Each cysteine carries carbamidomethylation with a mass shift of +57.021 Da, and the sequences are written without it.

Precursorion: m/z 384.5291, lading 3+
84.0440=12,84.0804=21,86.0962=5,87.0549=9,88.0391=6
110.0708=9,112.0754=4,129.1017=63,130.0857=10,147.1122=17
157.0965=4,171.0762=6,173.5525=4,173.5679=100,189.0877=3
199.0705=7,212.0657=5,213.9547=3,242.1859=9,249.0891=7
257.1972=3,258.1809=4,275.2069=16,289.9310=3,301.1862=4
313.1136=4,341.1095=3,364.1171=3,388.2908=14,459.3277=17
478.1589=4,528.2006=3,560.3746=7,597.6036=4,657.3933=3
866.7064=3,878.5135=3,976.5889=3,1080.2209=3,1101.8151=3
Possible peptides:
* M(+15.99)TDNNTALKK	99%
Molecular formula: C46H82N14O18S
Explained intensity: 52%
Cleavages seen: 8 of 9
Measured neutral mass: 1150.565 Da
Labelled peaks:
84.0440=12 = none,84.0804=21 = immonium K-NH3,86.0962=5 = immonium L/I,87.0549=9 = immonium N,88.0391=6 = immonium D
110.0708=9 = none,112.0754=4 = none,129.1017=63 = y(1)-H2O,130.0857=10 = y(1)-NH3,147.1122=17 = y(1)
157.0965=4 = none,171.0762=6 = none,173.5525=4 = none,173.5679=100 = none,189.0877=3 = none
199.0705=7 = none,212.0657=5 = none,213.9547=3 = none,242.1859=9 = none,249.0891=7 = b(2)
257.1972=3 = y(2)-H2O,258.1809=4 = y(2)-NH3,275.2069=16 = y(2),289.9310=3 = none,301.1862=4 = none
313.1136=4 = none,341.1095=3 = none,364.1171=3 = b(3),388.2908=14 = y(3),459.3277=17 = y(4)
478.1589=4 = b(4),528.2006=3 = b(5)-CH4SO,560.3746=7 = y(5),597.6036=4 = none,657.3933=3 = y(6)-NH3
866.7064=3 = none,878.5135=3 = none,976.5889=3 = none,1080.2209=3 = none,1101.8151=3 = none

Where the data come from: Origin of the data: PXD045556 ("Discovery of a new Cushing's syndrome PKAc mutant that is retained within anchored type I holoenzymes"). The study covers Escherichia coli and Homo sapiens. Conditions of this sample: material: purified recombinant PKA catalytic subunit; genotype: PKAc W196G; method: nano-LC C18, Orbitrap Fusion, HCD DDA.